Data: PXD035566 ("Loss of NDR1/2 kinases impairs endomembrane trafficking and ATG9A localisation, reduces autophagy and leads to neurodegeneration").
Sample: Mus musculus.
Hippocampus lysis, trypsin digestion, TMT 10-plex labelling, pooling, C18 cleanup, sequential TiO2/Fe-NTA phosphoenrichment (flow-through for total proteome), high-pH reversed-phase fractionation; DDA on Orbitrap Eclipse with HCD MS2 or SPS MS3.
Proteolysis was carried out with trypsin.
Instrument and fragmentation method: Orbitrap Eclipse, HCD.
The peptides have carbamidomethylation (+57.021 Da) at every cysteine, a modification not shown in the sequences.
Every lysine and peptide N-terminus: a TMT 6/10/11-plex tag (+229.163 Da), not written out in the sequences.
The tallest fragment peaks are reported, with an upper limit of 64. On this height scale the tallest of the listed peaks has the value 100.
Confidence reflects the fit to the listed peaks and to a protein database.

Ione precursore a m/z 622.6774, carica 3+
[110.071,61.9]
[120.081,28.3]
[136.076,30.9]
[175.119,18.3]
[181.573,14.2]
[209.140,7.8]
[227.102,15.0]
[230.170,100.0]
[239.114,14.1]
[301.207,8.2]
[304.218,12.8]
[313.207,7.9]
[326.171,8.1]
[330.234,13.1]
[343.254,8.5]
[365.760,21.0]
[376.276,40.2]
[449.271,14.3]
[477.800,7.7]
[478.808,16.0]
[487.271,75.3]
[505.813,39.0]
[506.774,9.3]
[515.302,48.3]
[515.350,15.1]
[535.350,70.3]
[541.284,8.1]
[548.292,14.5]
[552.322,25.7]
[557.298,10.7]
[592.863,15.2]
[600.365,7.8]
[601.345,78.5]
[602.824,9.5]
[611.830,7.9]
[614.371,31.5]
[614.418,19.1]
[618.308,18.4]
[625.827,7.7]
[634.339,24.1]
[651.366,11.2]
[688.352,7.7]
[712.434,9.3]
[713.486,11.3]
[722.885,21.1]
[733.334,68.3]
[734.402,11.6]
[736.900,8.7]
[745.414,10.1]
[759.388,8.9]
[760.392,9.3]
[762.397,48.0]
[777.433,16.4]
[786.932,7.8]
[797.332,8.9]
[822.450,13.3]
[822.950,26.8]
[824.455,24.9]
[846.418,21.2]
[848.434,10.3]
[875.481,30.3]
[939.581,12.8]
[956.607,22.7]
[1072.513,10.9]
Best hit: M[Oxidation]W[Trp->Kynurenin]DDLPEVVRK
Est. probability: 85%
Modified residues: oxidation on M1 and oxidation to kynurenine on W2 | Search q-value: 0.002 | Source protein: D-beta-hydroxybutyrate dehydrogenase, mitochondrial (Bdh1, Q80XN0) | Location: 260-270 | Species: Mus musculus
Annotation:
230.170 tag ion
365.760 y4^2
376.276 y1
478.808 y6^2
515.350 y2-17
535.350 y7^2
592.863 y8^2
601.345 precursor-64^3
614.418 y3-17
618.308 b3-64
713.486 y4-17
733.334 b4-64
736.900 y10-17^2
745.414 y10^2
797.332 b4
846.418 b5-64
939.581 y6-17
956.607 y6
1072.513 b7-64